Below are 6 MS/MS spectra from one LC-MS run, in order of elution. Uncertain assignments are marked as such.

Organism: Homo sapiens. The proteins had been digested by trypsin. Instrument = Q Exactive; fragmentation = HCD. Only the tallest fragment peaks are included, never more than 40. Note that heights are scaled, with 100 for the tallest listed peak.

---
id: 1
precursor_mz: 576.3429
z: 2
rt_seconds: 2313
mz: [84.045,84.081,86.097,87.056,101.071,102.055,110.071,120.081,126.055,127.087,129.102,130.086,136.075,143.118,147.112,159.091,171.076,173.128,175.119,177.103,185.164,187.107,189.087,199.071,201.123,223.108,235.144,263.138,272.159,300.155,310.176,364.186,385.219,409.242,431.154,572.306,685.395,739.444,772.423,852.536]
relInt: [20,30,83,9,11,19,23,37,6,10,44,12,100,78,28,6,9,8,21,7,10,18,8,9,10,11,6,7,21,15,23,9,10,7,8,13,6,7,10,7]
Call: (cam)-LEILQIHTK, probability 55%; alternatively none of these, probability 45%
Fragment matches: y1 147.112, y3 385.219, y6 739.444, y7 852.536, b2 300.155, y1-18 129.102, y1-17 130.086, a1 143.118, a2 272.159, E-18 immonium 84.045, K-17 immonium 84.081, L/I immonium 86.097, Q immonium 101.071, E immonium 102.055, H immonium 110.071

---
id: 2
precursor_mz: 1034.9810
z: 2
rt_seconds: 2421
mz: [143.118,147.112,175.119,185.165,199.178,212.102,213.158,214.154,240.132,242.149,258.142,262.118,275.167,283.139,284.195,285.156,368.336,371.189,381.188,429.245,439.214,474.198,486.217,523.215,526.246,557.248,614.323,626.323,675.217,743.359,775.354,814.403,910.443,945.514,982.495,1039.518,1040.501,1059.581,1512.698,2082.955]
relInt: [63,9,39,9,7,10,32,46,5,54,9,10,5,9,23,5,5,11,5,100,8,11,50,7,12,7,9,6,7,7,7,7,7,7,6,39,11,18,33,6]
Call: (cam)-LAEDAPNFDGPAAEGQPGQK, probability 70%; alternatively none of these, probability 30%
Fragment matches: y1 147.112, y2 275.167, y4 429.245, y6 614.323, y7 743.359, y8 814.403, y10 982.495, y11 1039.518, y15 1512.698, b2 242.149, b3 371.189, b4 486.217, b5 557.248, y2-17 258.142, a1 143.118, a2 214.154, int. PN 212.102, int. PAA 240.132, int. NF 262.118, int. APN 283.139, int. PNFD 474.198

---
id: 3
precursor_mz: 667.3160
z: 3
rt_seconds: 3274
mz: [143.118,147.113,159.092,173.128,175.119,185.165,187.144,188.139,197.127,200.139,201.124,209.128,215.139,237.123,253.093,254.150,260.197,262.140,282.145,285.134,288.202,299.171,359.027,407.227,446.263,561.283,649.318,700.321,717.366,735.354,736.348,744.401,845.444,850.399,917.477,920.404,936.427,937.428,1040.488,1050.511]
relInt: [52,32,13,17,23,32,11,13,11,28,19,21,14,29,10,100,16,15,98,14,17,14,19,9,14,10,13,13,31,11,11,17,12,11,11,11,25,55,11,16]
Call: (cam)-LQFHDVAGDIFHQQC(cam)K, probability 30%; alternatively none of these, probability 70%
Fragment matches: y1 147.113, y5 700.321, b2 299.171, b9 1040.488, b2-17 282.145, a1 143.118

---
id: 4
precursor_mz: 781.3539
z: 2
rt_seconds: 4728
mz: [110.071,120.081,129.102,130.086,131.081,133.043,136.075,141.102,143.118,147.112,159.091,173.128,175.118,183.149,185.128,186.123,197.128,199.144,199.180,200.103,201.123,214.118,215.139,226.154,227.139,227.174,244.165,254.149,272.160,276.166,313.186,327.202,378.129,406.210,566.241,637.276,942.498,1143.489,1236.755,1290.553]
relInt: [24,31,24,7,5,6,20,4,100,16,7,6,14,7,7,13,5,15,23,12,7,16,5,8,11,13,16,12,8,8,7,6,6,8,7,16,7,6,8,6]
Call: (cam)-ITFDDYIAC(cam)C(cam)VK, probability 70%; alternatively none of these, probability 30%
Fragment matches: y1 147.112, y3 406.210, y4 566.241, y5 637.276, y9 1143.489, y10 1290.553, b2 272.160, y1-18 129.102, y1-17 130.086, b2-18 254.149, a1 143.118, a2 244.165, int. IA 185.128, int. FDD 378.129, F immonium 120.081, C(cam) immonium 133.043, Y immonium 136.075

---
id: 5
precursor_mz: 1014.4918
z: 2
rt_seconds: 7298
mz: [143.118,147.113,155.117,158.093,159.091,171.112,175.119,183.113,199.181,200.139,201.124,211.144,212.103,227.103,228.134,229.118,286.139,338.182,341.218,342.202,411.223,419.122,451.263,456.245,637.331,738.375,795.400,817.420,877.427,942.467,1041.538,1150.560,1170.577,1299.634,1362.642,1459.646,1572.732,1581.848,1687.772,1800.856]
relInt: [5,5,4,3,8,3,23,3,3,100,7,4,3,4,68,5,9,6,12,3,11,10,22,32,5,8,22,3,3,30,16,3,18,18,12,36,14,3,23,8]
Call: (cam)-GLLDLC(cam)EEVFGTADLYR, probability 70%; alternatively none of these, probability 30%
Fragment matches: y1 175.119, y2 338.182, y3 451.263, y5 637.331, y6 738.375, y7 795.400, y8 942.467, y9 1041.538, y10 1170.577, y11 1299.634, y12 1459.646, y13 1572.732, y14 1687.772, y15 1800.856, b2 228.134, b3 341.218, b4 456.245, y1-17 158.093, a2 200.139, int. LD-28 201.124, int. LD 229.118, int. LLD 342.202, int. C(cam)EE 419.122

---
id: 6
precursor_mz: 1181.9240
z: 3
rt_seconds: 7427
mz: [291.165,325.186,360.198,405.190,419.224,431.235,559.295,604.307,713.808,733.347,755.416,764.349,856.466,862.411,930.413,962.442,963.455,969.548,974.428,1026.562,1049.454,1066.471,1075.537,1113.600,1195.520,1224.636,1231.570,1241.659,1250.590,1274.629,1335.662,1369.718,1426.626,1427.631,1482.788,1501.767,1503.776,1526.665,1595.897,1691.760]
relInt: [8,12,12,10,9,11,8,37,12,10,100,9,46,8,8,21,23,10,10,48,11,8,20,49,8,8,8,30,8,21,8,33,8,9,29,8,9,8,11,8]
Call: QADC(cam)HINNLYNTVFWALIQQSGLTPVQAQGR at M+1, probability 80%; alternatively QADC(cam)HINNLYN(deam)TVFWALIQQSGLTPVQAQGR, probability 5%
Fragment matches (top candidate): y3 360.198, y4 431.235, y5 559.295, y7 755.416, y8 856.466, y9 969.548, y10 1026.562, y11 1113.600, y12 1241.659, y13 1369.718, y14 1482.788, y15 1595.897, b9 1066.471, y12-17 1224.636, b9-17 1049.454, b12-18 1426.626, b12-18^2+ 713.808, b13-17 1526.665, b15-17^2+ 930.413, b21-17^2+ 1250.590, int. PVQ 325.186, int. FWA 405.190, b12-18 M+1 1427.631